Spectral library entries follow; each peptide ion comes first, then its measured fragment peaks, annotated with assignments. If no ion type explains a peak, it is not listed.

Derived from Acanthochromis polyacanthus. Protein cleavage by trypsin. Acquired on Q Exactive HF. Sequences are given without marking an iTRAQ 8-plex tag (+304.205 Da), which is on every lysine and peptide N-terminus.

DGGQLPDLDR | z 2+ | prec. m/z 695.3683
112.087 ... 15 (R-NH3 immonium), 158.092 ... 20 (y1-NH3), 175.119 ... 100 (y1), 305.212 ... 21 (whole tag),
403.228 ... 28 (y3), 420.236 ... 22 (b1), 615.309 ... 6 (y5), 662.338 ... 17 (b4),
775.421 ... 7 (b5), 970.494 ... 21 (y9)
Assignment confidence: confident